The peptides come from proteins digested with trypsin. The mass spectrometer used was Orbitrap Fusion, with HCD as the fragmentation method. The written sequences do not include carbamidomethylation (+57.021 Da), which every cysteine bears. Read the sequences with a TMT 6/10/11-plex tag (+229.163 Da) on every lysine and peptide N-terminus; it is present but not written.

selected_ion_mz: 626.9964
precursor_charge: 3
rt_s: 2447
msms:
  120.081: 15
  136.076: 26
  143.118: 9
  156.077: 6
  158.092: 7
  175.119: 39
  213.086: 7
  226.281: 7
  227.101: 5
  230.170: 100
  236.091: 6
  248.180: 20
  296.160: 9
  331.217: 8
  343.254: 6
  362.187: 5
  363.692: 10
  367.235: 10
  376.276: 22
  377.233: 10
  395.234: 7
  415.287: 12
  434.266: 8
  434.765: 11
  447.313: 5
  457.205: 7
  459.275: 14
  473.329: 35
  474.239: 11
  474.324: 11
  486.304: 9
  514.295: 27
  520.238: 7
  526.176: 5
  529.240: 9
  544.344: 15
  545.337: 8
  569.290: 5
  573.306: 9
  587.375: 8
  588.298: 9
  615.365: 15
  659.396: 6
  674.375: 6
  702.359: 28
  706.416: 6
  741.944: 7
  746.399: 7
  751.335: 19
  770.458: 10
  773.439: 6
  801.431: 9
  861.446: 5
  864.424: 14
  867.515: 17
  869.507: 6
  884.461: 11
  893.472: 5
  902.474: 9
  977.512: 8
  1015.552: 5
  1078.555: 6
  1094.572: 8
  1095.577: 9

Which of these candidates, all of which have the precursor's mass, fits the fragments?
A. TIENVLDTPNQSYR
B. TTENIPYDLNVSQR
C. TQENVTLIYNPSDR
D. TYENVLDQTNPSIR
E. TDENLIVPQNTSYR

Select C (TQENVTLIYNPSDR). Matching the b and y ions to the spectrum gives 2 for A, 2 for B, 12 for C, 2 for D and 2 for E.

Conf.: very strong, 99%
Peak assignments: 230.170: intact tag, 175.119: y_1, 702.359: b_4, 136.076: immonium Y, 751.335: y_6, 459.275: b_2, 864.424: y_7, 884.461: b_6-H2O, 474.239: y_4, 902.474: b_6, 801.431: b_5, 331.217: b_1, 977.512: y_8, 457.205: y_4-NH3, 158.092: y_1-NH3, 773.439: a_5, 1078.555: y_9, 1015.552: b_7